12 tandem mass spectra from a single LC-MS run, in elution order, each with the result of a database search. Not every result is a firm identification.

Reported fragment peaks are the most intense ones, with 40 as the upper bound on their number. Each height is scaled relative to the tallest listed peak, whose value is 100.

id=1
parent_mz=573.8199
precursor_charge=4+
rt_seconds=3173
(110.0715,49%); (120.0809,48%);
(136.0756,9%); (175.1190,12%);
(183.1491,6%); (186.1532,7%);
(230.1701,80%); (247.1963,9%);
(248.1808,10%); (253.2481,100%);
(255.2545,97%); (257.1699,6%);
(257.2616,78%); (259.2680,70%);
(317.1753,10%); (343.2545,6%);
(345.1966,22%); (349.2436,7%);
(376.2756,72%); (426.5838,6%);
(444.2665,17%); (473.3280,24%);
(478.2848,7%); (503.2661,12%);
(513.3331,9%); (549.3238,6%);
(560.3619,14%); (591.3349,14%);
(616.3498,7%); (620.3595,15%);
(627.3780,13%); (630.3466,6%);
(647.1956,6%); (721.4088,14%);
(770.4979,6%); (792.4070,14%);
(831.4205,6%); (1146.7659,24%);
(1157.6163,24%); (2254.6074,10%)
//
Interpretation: [+229.1629]-FTAATLEHGMHPPISPK[+229.1629] (99%)
Molecular formula: C99[13C]8H168N24[15N]2O27S | Mass error: +0.1 ppm | Bond coverage: 9 of 16 | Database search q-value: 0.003 | Neutral mass: 2291.250 Da | Residues the ladder does not order: F1-T2, L6-G9, M10-P12, P13-I14
Fragment annotation: 376.2756: y1, 473.3280: y2, 560.3619: y3, 770.4979: y5, 478.2848: b2, 549.3238: b3, 620.3595: b4, 721.4088: b5, 1157.6163: b9, 349.2436: a1, 110.0715: H immonium, 120.0809: F immonium, 230.1701: intact tag

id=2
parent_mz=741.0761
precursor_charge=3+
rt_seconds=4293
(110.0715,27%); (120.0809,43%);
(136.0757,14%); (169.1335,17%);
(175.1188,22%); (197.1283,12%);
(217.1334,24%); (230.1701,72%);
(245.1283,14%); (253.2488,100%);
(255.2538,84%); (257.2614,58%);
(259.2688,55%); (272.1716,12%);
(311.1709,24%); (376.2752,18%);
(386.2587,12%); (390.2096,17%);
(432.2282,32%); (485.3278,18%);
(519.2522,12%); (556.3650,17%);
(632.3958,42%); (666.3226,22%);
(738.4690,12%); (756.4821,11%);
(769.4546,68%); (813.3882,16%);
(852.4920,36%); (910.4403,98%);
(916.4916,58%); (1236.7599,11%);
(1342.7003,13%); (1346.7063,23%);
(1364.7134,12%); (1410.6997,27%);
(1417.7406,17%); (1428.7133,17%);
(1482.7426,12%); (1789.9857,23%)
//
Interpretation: [+229.1629]-SN[+0.9840]YNFEK[+229.1629]PFLYLAR (30%); else another sequence or form (70%)
Neutral mass: 2220.206 Da
Fragment annotation: 175.1188: y1, 1236.7599: y8, 1789.9857: y12, 432.2282: b2, 1342.7003: b7, 120.0809: F immonium, 136.0757: Y immonium, 230.1701: intact tag

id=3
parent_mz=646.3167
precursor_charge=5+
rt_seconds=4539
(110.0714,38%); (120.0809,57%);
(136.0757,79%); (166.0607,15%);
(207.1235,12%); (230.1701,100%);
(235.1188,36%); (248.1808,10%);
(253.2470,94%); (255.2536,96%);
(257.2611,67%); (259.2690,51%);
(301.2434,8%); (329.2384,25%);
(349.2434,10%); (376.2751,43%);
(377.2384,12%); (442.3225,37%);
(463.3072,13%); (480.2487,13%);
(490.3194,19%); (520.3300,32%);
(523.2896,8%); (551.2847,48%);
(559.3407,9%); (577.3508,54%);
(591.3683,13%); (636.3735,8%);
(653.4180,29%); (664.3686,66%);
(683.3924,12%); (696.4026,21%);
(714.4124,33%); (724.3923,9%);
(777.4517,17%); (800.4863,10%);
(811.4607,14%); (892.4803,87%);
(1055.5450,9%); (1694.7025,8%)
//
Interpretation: [+229.1629]-VIPNFM[+15.9949]C[+45.9877]QGGDFTAGNGTGGESIYGSK[+229.1629] (90%)
Protein's organism: Pisum sativum | Neutral mass: 3226.547 Da
Fragment annotation: 376.2751: y1, 463.3072: y2, 520.3300: y3, 683.3924: y4, 329.2384: b1, 442.3225: b2, 653.4180: b4, 800.4863: b5, 301.2434: a1, 120.0809: F immonium, 136.0757: Y immonium, 230.1701: intact tag

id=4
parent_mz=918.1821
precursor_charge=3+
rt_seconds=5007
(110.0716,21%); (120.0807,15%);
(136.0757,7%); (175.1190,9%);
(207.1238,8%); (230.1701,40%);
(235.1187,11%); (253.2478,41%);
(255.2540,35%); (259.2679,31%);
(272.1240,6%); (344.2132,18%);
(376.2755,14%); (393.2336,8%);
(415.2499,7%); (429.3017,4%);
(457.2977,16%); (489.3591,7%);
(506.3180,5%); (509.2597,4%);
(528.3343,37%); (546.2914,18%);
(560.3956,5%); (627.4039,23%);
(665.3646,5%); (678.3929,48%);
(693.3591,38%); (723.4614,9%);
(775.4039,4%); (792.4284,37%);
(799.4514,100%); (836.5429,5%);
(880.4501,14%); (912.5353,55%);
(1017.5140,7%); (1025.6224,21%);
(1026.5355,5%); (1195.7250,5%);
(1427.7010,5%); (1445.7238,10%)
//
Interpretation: [+229.1629]-NIAVGDIIIGLPSSGVHSN[+0.9840]GFSLVR (95%)
Molecular formula: C120[13C]4H203N32[15N]O37 | Mass error: +4.4 ppm | Bond coverage: 12 of 24 | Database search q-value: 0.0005 | Protein's organism: Pisum sativum | Neutral mass: 2751.524 Da | Residues the ladder does not order: G5-D6, I9-G10, L11-V16, S18-N19, G20-V24
Fragment annotation: 175.1190: y1, 678.3929: y6, 880.4501: y8, 1017.5140: y9, 509.2597: y9^2, 344.2132: b1, 457.2977: b2, 528.3343: b3, 627.4039: b4, 799.4514: b6, 912.5353: b7, 1025.6224: b8, 1195.7250: b10, 775.4039: y7-H2O, 1427.7010: y14-NH3, 1026.5355: y20-NH3^2, 429.3017: a2, 272.1240: internal VGD, 110.0716: H immonium, 120.0807: F immonium, 230.1701: intact tag

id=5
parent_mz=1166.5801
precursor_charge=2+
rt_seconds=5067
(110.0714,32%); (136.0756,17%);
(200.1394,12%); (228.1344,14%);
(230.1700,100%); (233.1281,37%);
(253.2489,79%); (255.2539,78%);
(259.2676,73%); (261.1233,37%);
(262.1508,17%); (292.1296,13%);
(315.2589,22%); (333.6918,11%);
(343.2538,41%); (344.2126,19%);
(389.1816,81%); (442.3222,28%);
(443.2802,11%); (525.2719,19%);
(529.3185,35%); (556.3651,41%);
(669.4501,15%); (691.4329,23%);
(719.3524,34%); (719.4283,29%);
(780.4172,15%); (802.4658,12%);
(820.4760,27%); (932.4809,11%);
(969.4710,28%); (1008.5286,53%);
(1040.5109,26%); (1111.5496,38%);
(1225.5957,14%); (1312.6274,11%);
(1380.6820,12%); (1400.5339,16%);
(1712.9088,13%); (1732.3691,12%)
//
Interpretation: [+229.1629]-NVLLEFYAPWC[+45.9877]GHC[+45.9877]K[+229.1629] picked at isotope +2 (65%); else another sequence or form (35%)
Neutral mass: 2331.146 Da (M+2 peak)
Fragment annotation: 525.2719: y2, 719.3524: y4, 344.2126: b1, 443.2802: b2, 556.3651: b3, 669.4501: b4, 110.0714: H immonium, 136.0756: Y immonium, 230.1700: intact tag

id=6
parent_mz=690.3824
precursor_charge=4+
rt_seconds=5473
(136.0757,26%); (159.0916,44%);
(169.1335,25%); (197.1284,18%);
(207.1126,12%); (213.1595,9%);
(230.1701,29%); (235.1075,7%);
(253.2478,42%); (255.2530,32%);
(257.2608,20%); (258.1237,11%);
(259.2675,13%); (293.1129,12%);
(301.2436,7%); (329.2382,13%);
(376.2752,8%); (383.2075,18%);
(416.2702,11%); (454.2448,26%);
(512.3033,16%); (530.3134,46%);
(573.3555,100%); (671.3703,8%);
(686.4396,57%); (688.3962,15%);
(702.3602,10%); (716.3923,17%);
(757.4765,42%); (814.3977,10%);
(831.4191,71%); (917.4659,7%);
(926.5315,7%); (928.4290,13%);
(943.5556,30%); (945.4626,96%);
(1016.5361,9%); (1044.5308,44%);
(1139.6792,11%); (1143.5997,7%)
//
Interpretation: [+229.1629]-VSNWDNVVLAYEPVWAIGT[-18.0106]GK[+229.1629] (85%); else another sequence or form (15%)
Molecular formula: C124[13C]8H198N28[15N]2O34 | Mass error: +4.0 ppm | Bond coverage: 14 of 20 | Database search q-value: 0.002 | Protein's organism: Pisum sativum | Neutral mass: 2757.500 Da | Residues the ladder does not order: L9-E12, P13-V14, G18-G20
Fragment annotation: 376.2752: y1, 573.3555: y4, 686.4396: y5, 757.4765: y6, 943.5556: y7, 1139.6792: y9, 329.2382: b1, 416.2702: b2, 530.3134: b3, 716.3923: b4, 831.4191: b5, 945.4626: b6, 1044.5308: b7, 1143.5997: b8, 926.5315: y7-NH3, 512.3033: b3-H2O, 814.3977: b5-NH3, 928.4290: b6-NH3, 301.2436: a1, 688.3962: a4, 917.4659: a6, 1016.5361: a7, 169.1335: internal PV-CO, 197.1284: internal PV, 207.1126: internal AY-CO, 213.1595: internal VL, 235.1075: internal AY, 258.1237: internal WA, 293.1129: internal YE, 383.2075: internal PVW, 454.2448: internal PVWA, 136.0757: Y immonium, 159.0916: W immonium, 230.1701: intact tag

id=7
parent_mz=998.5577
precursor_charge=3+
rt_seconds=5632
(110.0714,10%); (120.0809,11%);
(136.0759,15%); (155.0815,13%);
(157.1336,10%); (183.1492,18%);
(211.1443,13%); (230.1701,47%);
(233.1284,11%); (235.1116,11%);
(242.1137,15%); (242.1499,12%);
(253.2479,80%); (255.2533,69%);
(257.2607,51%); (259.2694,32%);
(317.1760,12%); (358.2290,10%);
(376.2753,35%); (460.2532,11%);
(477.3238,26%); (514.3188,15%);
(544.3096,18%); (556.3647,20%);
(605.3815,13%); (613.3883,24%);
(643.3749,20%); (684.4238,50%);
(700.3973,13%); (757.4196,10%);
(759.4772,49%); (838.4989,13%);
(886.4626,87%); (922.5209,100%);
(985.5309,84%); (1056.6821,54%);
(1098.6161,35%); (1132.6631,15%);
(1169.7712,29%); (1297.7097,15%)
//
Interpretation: [+229.1629]-QWVGGEVIQALAYDVPIPGYQTK[+229.1629] picked at isotope +3 (99%)
Molecular formula: C134[13C]8H218N30[15N]2O38 | Bond coverage: 14 of 22 | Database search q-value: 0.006 | Protein's organism: Pisum sativum | Neutral mass: 2992.651 Da (M+3 peak) | Residues the ladder does not order: Q9-A10, L11-V15, P16-I17, P18-Y20
Fragment annotation: 376.2753: y1, 477.3238: y2, 605.3815: y3, 922.5209: y6, 1132.6631: y8, 358.2290: b1, 544.3096: b2, 643.3749: b3, 700.3973: b4, 757.4196: b5, 886.4626: b6, 985.5309: b7, 1098.6161: b8, 1297.7097: b10, 155.0815: internal PG, 183.1492: internal PI-CO, 211.1443: internal PI, 242.1499: internal IQ, 136.0759: Y immonium, 230.1701: intact tag

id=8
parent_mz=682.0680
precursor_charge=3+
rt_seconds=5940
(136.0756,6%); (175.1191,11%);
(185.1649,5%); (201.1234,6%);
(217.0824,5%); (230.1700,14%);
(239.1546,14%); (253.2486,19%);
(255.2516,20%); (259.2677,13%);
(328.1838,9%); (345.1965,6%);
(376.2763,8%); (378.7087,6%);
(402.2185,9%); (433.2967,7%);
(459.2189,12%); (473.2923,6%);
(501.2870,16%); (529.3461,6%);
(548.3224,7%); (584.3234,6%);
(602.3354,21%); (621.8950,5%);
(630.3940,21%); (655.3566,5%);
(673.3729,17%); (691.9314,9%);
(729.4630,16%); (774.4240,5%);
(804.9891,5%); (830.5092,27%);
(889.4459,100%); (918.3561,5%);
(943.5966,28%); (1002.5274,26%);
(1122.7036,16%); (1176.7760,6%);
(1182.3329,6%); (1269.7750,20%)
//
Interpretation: [+229.1629]-S[+27.9949]GVTATDLVLTVTQILR (90%)
Molecular formula: C87[13C]4H159N22[15N]O29 | Mass error: +2.1 ppm | Bond coverage: 14 of 16 | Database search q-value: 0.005 | Protein's organism: Pisum sativum | Neutral mass: 2043.182 Da | Residues the ladder does not order: Q14-L16
Fragment annotation: 175.1191: y1, 529.3461: y4, 630.3940: y5, 729.4630: y6, 830.5092: y7, 943.5966: y8, 345.1965: b1, 402.2185: b2, 501.2870: b3, 602.3354: b4, 673.3729: b5, 774.4240: b6, 889.4459: b7, 1002.5274: b8, 584.3234: b4-H2O, 655.3566: b5-H2O, 473.2923: a3, 201.1234: internal VT, 217.0824: internal TD, 230.1700: intact tag

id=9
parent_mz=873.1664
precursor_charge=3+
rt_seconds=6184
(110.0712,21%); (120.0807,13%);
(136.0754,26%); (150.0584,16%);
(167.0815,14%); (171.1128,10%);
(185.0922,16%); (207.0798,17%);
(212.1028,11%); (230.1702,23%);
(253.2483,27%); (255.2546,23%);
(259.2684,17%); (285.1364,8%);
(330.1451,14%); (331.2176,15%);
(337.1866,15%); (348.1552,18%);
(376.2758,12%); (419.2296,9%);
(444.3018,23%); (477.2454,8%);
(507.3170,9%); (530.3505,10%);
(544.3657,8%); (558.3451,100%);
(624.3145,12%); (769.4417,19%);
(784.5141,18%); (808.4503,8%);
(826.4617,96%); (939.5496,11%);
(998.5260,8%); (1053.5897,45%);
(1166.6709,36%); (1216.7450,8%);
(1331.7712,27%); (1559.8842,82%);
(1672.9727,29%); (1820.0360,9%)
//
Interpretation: [+229.1629]-VLSVVGLLQDEVDPMVSVMK[+229.1629] picked at isotope +1 (55%); else another sequence or form (45%)
Neutral mass: 2616.477 Da (M+1 peak)
Fragment annotation: 376.2758: y1, 507.3170: y2, 784.5141: b6, 230.1702: intact tag

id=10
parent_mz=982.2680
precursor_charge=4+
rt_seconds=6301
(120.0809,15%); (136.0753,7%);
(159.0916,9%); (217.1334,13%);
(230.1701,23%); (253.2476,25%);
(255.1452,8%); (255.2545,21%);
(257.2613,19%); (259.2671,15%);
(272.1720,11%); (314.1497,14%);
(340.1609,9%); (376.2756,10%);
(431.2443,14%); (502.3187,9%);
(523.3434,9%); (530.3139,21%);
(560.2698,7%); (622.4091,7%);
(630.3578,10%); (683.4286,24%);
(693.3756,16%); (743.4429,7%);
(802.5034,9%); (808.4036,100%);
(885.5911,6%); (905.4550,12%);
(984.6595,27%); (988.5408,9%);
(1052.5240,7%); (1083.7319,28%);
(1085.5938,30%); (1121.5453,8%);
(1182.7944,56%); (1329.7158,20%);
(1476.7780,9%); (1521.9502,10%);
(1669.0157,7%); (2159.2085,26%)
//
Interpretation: [+229.1629]-SNVYDPFSLDVWDPLK[+229.1629]DFPFPSSALSASLPR (40%); else another sequence or form (60%)
Neutral mass: 3925.043 Da
Fragment annotation: 272.1720: y2, 630.3578: y6, 743.4429: y7, 988.5408: y10, 1085.5938: y11, 1329.7158: y13, 1476.7780: y14, 2159.2085: y18, 431.2443: b2, 530.3139: b3, 693.3756: b4, 808.4036: b5, 905.4550: b6, 1052.5240: b7, 255.1452: y2-NH3, 1121.5453: b8-H2O, 502.3187: a3, 560.2698: internal PFSLD, 683.4286: internal DPLK[+229.1629], 120.0809: F immonium, 136.0753: Y immonium, 159.0916: W immonium, 230.1701: intact tag

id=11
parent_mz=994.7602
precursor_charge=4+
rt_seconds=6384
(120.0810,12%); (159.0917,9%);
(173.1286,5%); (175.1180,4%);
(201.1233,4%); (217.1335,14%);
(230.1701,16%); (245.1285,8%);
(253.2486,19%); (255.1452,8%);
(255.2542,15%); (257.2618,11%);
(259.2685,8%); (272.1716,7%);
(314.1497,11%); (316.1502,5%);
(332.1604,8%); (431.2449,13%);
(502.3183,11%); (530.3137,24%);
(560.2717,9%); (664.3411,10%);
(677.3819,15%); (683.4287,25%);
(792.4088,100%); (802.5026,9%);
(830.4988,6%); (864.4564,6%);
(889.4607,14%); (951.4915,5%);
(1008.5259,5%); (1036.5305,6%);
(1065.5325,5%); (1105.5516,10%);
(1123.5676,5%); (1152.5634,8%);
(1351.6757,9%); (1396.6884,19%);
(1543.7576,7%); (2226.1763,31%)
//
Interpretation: not identified
Neutral mass: 3975.012 Da

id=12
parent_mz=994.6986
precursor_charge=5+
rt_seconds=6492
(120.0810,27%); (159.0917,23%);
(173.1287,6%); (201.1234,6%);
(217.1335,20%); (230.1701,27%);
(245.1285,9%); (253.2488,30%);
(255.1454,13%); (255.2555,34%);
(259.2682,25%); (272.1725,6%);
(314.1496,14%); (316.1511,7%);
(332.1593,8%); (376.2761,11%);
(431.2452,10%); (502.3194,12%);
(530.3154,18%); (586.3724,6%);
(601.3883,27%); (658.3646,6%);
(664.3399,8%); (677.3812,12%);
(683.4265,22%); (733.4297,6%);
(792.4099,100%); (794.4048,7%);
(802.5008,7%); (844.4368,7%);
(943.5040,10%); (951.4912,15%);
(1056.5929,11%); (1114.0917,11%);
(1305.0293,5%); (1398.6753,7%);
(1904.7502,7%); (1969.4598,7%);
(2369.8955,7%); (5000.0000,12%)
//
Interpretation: [+229.1629]-SNVFDPFSLDVWDPLK[+229.1629]DFPFSN[+0.9840]SSLSASFPRENSAFVSTR (25%); else [+229.1629]-SNVFDPFSLDVWDPLK[+229.1629]DFPFSNSSLSASFPREN[+0.9840]SAFVSTR (20%); else [+229.1629]-SNVFDPFSLDVWDPLK[+229.1629]DFPFSNSSLSASFPRENSAFVSTR picked at isotope +1 (15%); else another sequence or form (40%)
The 1 Da shift has two readings: isotope or deamidation.
Neutral mass: 4968.457 Da
Fragment annotation for the leading candidate: 431.2452: b2, 530.3154: b3, 677.3812: b4, 792.4099: b5, 502.3194: a3, 314.1496: internal PFS-H2O, 316.1511: internal SLD, 332.1593: internal PFS, 586.3724: internal LK[+229.1629]D, 683.4265: internal DPLK[+229.1629], 120.0810: F immonium, 159.0917: W immonium, 230.1701: intact tag

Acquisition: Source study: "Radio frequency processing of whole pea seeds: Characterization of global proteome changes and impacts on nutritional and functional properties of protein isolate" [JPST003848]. The sample was prepared from Lathyrus oleraceus subsp. oleraceus. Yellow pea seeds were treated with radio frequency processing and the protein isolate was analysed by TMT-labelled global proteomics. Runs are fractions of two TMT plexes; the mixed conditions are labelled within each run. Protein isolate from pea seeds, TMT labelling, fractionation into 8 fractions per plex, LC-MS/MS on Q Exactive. Experimental condition: material: seed protein isolate. The peptides come from proteins digested with trypsin. The spectra were recorded on Q Exactive.